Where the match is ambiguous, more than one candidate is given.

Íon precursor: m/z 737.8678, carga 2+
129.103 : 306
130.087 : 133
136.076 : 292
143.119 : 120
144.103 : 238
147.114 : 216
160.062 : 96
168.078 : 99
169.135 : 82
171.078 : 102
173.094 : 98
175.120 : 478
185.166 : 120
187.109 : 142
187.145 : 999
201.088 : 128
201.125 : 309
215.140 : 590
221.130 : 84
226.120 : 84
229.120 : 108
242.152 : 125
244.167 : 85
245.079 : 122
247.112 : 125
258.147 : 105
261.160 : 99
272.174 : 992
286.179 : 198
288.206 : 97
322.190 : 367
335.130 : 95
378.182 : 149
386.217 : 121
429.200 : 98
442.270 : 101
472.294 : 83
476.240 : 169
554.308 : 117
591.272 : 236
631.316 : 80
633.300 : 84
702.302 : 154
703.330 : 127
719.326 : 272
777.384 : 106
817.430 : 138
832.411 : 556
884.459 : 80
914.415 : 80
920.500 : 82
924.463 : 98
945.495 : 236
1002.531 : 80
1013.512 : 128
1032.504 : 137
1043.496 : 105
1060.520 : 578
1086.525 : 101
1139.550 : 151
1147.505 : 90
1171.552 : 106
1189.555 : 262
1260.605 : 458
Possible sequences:
1. TLAEN(+0.98)LIQDAEEK (99%)
PTMs: deamidation on N5
Calculated monoisotopic mass: 1473.7199 Da
Share of listed intensity explained: 53%
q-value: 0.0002
Neutral mass: 1473.721 Da
Residues whose order the peaks leave open: T1-L2, A10-E12
Peak annotations: 187.15 a2 | 215.14 b2 | 1060.52 y9 | 832.41 y7 | 1260.61 y11 | 201.13 int N(+0.98)L-CO | 129.10 y1-H2O | 719.33 y6 | 1189.56 y10 | 591.27 y5 | 945.50 y8 | 147.11 y1 | 286.18 b3 | 476.24 y4 | 702.30 y6-NH3 | 130.09 y1-NH3 | 201.09 int AE | 242.15 int IQ | 245.08 int EN(+0.98) | 229.12 int N(+0.98)L | 1171.55 y10-H2O | 258.15 y2-H2O | 1043.50 y9-NH3 | 173.09 int AE-CO | 429.20 int LAEN(+0.98)

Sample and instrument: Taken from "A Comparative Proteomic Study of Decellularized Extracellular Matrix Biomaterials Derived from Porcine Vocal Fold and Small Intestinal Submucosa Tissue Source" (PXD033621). Sampled organism(s): Sus scrofa. Recorded for this sample: material: small intestinal submucosa; treatment: decellularized (commercial). Enzymatic digestion was performed using trypsin. MS used: Orbitrap Fusion.